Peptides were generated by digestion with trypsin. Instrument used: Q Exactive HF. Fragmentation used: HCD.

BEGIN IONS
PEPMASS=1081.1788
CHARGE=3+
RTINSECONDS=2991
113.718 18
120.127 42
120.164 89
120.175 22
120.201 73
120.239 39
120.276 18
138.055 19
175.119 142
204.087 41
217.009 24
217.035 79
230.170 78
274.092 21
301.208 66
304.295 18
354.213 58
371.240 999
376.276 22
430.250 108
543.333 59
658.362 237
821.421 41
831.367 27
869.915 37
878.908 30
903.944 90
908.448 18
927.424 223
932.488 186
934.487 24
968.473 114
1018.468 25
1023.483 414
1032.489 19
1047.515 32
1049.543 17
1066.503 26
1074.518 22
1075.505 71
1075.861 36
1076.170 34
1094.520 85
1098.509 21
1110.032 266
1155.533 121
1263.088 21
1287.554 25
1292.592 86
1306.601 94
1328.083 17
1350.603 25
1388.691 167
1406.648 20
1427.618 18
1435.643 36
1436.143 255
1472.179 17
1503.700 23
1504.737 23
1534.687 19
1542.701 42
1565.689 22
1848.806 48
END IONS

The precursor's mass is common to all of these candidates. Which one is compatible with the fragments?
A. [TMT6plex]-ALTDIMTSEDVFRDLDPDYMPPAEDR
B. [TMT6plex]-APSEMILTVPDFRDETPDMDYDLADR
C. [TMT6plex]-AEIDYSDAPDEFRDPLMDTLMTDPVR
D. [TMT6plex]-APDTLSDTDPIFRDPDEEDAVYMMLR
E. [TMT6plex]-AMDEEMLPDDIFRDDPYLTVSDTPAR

[TMT6plex]-AEIDYSDAPDEFRDPLMDTLMTDPVR, choice C.

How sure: very strong, 99%
What each peak is:
  175.119 y1
  230.170 whole tag
  301.208 b1
  354.213 y3-NH3
  371.240 y3
  430.250 b2
  543.333 b3
  658.362 b4
  821.421 b5
  869.915 b13²⁺
  903.944 y15²⁺
  908.448 b6
  927.424 b14²⁺
  932.488 y8
  968.473 y16²⁺
  1023.483 b7
  1032.489 b16²⁺
  1047.515 y9
  1074.518 y18²⁺
  1075.505 precursor-NH3³⁺
  1094.520 b8
  1110.032 y19²⁺
  1155.533 b18²⁺
  1292.592 y22²⁺
  1306.601 b10
  1388.691 y12
  1406.648 y24²⁺
  1427.618 b23-NH3²⁺
  1435.643 b11
  1436.143 b23²⁺
  1503.700 y13